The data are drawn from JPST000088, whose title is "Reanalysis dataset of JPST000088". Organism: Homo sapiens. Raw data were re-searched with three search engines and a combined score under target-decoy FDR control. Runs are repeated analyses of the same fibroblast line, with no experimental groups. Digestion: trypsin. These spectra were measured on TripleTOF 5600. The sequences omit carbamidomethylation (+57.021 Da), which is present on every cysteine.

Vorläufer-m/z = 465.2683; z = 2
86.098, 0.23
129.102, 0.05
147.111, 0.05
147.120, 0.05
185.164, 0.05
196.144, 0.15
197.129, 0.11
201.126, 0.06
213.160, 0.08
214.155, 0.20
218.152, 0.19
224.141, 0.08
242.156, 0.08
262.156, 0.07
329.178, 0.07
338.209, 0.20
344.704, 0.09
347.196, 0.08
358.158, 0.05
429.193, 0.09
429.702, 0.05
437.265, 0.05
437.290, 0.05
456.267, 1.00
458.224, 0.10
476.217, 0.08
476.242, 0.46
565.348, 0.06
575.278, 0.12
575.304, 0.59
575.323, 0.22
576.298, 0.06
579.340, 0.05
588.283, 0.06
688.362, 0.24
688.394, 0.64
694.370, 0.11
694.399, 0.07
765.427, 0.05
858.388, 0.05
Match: QIIVEEAK
Probability correct: 0.99
Modifications: none | Calculated mass: 928.5229 Da | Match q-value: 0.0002 | Protein match: Cofilin-2 (CFL2, Q9Y281) | Residues: 46-53 | Protein's organism: Homo sapiens | Order not shown by the fragments: Q1-I2
Labelled peaks:
imm(L/I) 86.098
y1-H2O 129.102
y1 147.111
y2-NH3 201.126
int IV 213.160
a2 214.155
y2 218.152
b2-H2O 224.141
b2 242.156
y3-H2O 329.178
b3-NH3 338.209
y6^2+ 344.704
y3 347.196
precursor-H2O^2+ 456.267
y4-H2O 458.224
y4 476.242
b5-H2O 565.348
y5 575.304
y6 688.394
b6-H2O 694.370
b7-H2O 765.427